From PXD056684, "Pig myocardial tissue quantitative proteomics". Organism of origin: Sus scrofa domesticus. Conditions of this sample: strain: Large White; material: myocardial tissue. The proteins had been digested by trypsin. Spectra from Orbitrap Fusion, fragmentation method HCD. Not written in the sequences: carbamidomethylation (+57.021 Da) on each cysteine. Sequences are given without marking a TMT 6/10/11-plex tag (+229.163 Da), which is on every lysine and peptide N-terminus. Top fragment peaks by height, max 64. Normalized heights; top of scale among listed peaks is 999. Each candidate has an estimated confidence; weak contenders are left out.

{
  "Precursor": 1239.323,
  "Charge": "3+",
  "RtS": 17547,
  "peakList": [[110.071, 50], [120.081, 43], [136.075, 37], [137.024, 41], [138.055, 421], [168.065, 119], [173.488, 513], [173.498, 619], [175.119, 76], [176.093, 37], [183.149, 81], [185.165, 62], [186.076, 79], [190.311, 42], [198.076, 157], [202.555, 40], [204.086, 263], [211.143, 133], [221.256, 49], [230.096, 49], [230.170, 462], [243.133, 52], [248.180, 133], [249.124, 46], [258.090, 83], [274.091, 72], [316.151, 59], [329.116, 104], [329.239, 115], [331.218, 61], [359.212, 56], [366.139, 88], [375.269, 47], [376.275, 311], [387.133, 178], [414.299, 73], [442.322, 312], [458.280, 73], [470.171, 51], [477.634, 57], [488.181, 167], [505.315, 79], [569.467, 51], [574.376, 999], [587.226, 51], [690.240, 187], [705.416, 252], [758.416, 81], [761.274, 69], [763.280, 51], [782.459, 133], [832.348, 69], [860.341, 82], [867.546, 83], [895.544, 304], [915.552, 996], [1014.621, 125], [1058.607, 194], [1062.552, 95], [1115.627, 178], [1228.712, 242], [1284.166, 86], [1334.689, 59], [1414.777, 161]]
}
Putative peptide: VLPENIYGIGEPCETSDAVLVSEVPLMPTK (confidence 90%)
Theoretical neutral mass: 3714.9506 Da
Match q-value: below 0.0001
Ion assignments: 574.38 [y3] | 915.55 [y6] | 230.17 [intact tag] | 442.32 [b2] | 376.28 [y1] | 895.54 [b6] | 705.42 [y4] | 1228.71 [b9] | 1058.61 [b7] | 690.24 [internal PCETSD] | 1115.63 [b8] | 387.13 [internal EPC] | 488.18 [internal PCET] | 1414.78 [b11] | 782.46 [b5] | 211.14 [internal LP] | 1014.62 [y7] | 329.24 [b1] | 867.55 [a6] | 258.09 [internal PC] | 183.15 [internal LP-CO] | 458.28 [y6++] | 316.15 [internal VSE] | 230.10 [internal PC-CO] | 136.08 [immonium Y]